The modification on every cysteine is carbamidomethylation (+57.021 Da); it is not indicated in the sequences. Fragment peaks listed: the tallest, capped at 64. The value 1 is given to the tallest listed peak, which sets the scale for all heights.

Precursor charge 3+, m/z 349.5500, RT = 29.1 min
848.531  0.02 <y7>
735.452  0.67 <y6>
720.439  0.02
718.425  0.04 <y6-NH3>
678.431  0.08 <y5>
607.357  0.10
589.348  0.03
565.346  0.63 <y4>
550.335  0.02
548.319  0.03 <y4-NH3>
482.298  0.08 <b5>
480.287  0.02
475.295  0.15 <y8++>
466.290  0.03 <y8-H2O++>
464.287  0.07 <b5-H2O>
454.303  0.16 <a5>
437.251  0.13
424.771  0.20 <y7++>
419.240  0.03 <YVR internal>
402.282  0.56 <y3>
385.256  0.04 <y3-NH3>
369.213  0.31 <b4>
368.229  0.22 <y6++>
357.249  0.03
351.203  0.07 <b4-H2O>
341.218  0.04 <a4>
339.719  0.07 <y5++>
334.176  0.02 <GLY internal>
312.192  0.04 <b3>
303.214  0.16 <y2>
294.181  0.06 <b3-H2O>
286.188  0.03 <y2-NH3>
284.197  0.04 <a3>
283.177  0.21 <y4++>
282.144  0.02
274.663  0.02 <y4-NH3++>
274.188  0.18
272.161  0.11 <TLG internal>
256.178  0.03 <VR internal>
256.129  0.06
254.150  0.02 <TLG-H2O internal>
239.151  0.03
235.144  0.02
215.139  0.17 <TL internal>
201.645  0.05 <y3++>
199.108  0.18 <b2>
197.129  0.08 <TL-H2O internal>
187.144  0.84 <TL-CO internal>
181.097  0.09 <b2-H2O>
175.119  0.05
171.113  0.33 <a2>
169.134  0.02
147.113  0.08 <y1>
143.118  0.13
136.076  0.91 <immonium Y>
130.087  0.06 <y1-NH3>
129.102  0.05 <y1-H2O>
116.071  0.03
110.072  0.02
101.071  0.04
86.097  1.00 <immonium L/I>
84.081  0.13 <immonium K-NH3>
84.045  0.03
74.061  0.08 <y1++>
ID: PTLGLYVRK [99%]
PTMs: none; Theoretical neutral mass: 1045.6284 Da; Precursor mass error: -0.2 ppm; Explained intensity: 89%; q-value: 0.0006; From protein: Uncharacterized protein (H16_B1381, Q0K1F4); Location: 13-21; Organism: Cupriavidus necator; Measured neutral mass: 1045.628 Da; Residues the ladder does not order: none

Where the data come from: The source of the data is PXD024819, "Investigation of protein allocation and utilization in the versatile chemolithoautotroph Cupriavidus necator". Sample origin: Cupriavidus necator H16. Conditions of this sample: strain: H16 (DSM 428); genome: GCA_000009285.2; material: whole cells; setting: chemostat steady state; medium: minimal medium, ammonium limitation (fructose carbon source); dilution rate: 0.25 per hour. The digest was prepared with trypsin. The peptide ions were fragmented by HCD; the mass spectrometer was Q Exactive HF.